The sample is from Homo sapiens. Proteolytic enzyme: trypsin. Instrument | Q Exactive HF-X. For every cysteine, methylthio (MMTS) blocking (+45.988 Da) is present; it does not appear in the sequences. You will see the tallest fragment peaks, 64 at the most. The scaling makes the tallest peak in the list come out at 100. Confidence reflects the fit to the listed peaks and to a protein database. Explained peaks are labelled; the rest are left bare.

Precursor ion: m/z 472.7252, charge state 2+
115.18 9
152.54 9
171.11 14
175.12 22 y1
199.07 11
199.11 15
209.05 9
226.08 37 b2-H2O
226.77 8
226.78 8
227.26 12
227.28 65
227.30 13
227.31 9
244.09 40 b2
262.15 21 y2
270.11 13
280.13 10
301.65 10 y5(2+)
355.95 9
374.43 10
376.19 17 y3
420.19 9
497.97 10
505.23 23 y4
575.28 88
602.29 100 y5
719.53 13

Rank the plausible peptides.
ENVPENSR
Probability correct: 0.90

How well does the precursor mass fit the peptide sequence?
Calculation gives m/z 472.7252, hence an error of -0.1 ppm.

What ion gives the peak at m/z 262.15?
The ion at m/z 262.15 is y2, corresponding to the last 2 residues (SR), charge 1+.

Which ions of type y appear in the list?
y1, y2, y3, y4 and y5.

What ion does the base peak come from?
The ion at m/z 602.29 is y5, corresponding to the last 5 residues (PENSR), charge 1+.